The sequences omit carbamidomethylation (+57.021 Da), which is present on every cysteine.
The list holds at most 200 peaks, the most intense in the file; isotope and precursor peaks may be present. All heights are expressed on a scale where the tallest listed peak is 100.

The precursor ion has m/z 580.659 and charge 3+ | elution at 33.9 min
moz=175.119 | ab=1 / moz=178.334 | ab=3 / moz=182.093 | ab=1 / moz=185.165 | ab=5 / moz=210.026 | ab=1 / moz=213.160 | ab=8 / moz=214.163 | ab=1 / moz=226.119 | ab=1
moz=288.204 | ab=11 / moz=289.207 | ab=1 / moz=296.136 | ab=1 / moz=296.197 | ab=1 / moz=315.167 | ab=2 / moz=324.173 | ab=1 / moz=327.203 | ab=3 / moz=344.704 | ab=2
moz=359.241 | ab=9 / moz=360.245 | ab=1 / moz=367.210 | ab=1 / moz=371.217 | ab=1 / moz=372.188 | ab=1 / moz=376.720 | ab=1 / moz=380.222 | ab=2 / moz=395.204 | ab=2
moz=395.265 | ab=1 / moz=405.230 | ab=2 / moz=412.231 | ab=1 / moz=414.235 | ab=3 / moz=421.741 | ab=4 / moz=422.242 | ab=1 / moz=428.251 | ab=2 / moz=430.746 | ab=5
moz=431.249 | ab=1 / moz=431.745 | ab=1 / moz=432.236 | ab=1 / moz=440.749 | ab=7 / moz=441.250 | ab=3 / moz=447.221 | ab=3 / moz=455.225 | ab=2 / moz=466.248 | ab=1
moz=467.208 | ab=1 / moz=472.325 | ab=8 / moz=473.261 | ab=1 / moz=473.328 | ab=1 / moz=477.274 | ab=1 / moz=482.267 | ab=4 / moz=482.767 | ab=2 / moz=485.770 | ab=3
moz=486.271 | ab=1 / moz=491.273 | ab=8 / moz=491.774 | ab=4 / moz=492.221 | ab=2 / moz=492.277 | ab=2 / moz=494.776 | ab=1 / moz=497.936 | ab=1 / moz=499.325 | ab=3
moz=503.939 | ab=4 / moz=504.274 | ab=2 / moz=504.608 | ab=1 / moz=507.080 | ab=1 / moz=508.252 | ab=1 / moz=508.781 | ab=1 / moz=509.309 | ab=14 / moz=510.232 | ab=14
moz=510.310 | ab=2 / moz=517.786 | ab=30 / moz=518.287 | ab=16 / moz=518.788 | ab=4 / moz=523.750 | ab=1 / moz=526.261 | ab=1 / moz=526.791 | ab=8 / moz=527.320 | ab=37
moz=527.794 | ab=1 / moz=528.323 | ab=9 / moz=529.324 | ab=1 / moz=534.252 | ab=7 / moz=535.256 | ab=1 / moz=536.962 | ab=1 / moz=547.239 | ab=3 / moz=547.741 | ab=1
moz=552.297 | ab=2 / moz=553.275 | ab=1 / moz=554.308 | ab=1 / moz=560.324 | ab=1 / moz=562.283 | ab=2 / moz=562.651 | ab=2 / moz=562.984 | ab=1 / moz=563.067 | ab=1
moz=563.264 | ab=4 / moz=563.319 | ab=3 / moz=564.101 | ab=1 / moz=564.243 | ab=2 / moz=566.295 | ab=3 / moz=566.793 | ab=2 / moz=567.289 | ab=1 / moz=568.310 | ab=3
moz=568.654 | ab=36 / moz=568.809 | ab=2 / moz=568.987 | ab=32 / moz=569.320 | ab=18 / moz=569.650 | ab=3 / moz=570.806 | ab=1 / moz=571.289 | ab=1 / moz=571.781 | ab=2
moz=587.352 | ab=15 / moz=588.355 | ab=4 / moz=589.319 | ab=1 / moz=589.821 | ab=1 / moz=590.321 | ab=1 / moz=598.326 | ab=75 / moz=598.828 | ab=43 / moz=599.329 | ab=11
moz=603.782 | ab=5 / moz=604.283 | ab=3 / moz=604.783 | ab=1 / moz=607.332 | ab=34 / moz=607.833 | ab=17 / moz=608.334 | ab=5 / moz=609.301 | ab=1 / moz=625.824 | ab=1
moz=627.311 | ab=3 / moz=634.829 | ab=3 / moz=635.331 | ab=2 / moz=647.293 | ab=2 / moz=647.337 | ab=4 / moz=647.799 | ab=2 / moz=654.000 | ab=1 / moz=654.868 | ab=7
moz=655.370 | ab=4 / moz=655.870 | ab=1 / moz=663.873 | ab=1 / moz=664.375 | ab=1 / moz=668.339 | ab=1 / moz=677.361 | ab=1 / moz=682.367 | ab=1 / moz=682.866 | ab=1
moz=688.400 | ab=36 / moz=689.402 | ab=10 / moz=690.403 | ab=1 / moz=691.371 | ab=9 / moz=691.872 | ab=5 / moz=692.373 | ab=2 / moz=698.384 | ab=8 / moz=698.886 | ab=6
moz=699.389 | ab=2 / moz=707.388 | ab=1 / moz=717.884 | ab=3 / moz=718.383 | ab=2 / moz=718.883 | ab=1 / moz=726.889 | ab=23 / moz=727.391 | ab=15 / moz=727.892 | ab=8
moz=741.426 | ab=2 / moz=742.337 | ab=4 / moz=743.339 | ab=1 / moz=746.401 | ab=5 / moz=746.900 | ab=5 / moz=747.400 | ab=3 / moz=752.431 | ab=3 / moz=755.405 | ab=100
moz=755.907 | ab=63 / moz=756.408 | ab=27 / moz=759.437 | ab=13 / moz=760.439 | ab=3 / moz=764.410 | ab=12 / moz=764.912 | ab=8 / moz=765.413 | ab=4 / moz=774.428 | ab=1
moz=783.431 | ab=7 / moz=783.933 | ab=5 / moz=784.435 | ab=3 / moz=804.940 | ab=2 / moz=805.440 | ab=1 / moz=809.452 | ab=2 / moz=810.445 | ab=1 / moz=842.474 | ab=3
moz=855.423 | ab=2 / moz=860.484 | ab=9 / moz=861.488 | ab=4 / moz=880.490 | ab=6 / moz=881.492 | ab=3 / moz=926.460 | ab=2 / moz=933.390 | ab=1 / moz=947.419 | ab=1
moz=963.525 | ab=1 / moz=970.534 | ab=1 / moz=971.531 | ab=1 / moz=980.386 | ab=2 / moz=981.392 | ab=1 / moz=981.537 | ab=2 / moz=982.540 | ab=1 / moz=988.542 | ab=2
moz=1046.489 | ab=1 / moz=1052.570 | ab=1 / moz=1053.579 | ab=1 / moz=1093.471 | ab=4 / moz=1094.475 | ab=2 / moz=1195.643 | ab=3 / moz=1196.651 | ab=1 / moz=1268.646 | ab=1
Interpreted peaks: 175.12 [y1 +R], 288.20 [y2 +L], 359.24 [y3 +A], 472.33 [y4 +L], 587.35 [y5 +D], 688.40 [y6 +T], 344.70 [y6(2+)], 759.44 [y7 +A], 380.22 [y7(2+)], 860.48 [y8 +T], 430.75 [y8(2+)], 988.54 [y10 +GA], 494.78 [y10(2+)], 607.33 [y12(2+) +PQ], 663.87 [y13(2+) +L], 707.39 [y14(2+) +S], 764.41 [y15(2+) +N], 213.16 [b2 +LV], 327.20 [b3 +N], 414.24 [b4 +S], 527.32 [b5 +L], 752.43 [b7 +PQ], 809.45 [b8 +G], 880.49 [b9 +A], 981.54 [b10 +T], 1052.57 [b11 +A], 1268.65 [b13 +TD], 741.43 [y7-18], 371.22 [y7-18(2+)], 842.47 [y8-18], 421.74 [y8-18(2+)], 970.53 [y10-18], 485.77 [y10-18(2+)], 1195.64 [y12-18], 598.33 [y12-18(2+)], 654.87 [y13-18(2+)], 698.38 [y14-18(2+)], 755.41 [y15-18(2+)], 804.94 [y16-18(2+)], 509.31 [b5-18], 963.53 [b10-18], 185.17 [a2], 499.33 [a5], 226.12 [int PQ], 315.17 [int NSL], 455.23 [int PQGAT], 526.26 [int PQGATA], 214.16 [b2 M+1], 289.21 [y2 M+1], 360.25 [y3 M+1], 422.24 [y8-18(2+) M+1], 431.25 [y8(2+) M+1], 473.33 [y4 M+1], 486.27 [y10-18(2+) M+1], 510.31 [b5-18 M+1], 528.32 [b5 M+1], 529.32 [b5 M+2], 588.36 [y5 M+1], 598.83 [y12-18(2+) M+1], 599.33 [y12-18(2+) M+2], 607.83 [y12(2+) M+1], 608.33 [y12(2+) M+2], 655.37 [y13-18(2+) M+1], 655.87 [y13-18(2+) M+2], 664.38 [y13(2+) M+1], 689.40 [y6 M+1], 690.40 [y6 M+2], 698.89 [y14-18(2+) M+1], 699.39 [y14-18(2+) M+2], 755.91 [y15-18(2+) M+1], 756.41 [y15-18(2+) M+2], 760.44 [y7 M+1], 764.91 [y15(2+) M+1], 765.41 [y15(2+) M+2], 805.44 [y16-18(2+) M+1], 861.49 [y8 M+1], 881.49 [b9 M+1], 971.53 [y10-18 M+1], 982.54 [b10 M+1], 1053.58 [b11 M+1], 1196.65 [y12-18 M+1]
Peptide call: LVNSLPQGATATDLALR - 99%
Formula: C75H130N22O25
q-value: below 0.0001
Neutral mass: 1738.955 Da

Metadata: Biological source: Staphylococcus aureus. Digestion of the proteins employed trypsin. Instrument and fragmentation method: LTQ Orbitrap, CID.